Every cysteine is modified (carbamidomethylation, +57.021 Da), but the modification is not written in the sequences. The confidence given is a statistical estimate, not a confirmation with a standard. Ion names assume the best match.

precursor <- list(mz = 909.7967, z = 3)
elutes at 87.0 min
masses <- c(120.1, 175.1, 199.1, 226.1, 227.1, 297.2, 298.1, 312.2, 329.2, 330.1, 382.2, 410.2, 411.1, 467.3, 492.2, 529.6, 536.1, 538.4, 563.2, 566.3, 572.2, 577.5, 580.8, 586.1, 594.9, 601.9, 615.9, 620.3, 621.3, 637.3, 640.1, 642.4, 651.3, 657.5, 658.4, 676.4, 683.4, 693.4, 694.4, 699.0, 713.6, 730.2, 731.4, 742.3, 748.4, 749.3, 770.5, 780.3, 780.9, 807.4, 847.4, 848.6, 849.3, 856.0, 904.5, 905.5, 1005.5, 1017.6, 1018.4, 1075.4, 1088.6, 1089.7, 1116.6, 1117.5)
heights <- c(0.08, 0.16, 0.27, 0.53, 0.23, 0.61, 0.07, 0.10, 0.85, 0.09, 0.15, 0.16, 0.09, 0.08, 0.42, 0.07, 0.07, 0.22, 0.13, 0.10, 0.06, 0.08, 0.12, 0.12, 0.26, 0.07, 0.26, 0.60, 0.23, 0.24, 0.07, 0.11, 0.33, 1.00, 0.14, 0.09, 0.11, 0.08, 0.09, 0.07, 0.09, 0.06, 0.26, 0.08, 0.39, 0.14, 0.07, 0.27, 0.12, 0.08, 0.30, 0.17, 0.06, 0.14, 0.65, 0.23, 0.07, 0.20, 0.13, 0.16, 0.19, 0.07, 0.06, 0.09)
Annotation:
175.1 y1 +R
329.2 y3 +PG
492.2 y4 +Y
563.2 y5 +A
620.3 y6 +G
748.4 y7 +Q
847.4 y8 +V
904.5 y9 +G
1017.6 y10 +L
1088.6 y11 +A
657.5 y13^2 +PQ
770.5 b7
1116.6 b11
615.9 b12^2 +N
651.3 b13^2 +A
856.0 b17^2
312.2 y3-NH3
642.4 b13-H2O^2
199.1 a2
731.4 y7-NH3 or y22-H2O^3
120.1 Imm-F
621.3 y6 iso1
848.6 y8 iso1
905.5 y9 iso1
1018.4 y10 iso1
1089.7 y11 iso1
Best candidate: IIGSFN(deam)HGSMANALPQALGVQGAYPGR, probability 80% or IIGSFNHGSMAN(deam)ALPQALGVQGAYPGR, probability 10%
Positional isomers that this scan does not fully resolve.
Source protein: Pyruvate dehydrogenase [ubiquinone] (poxB, A0ABU5LSY9)
Residues: 401-427
Neutral mass: 2726.368 Da

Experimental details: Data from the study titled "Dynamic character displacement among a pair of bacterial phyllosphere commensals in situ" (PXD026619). Species listed for the study: Rhizobium sp. Leaf68 and Sphingomonas sp. Leaf257. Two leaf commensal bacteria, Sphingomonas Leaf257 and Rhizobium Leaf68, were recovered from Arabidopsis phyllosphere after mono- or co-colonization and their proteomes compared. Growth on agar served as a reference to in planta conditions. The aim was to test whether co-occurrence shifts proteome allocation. The sample was digested using trypsin. The spectra come from Orbitrap Fusion, and fragmentation was by HCD. Low-resolution MS/MS; allow 0.5 m/z on fragment masses.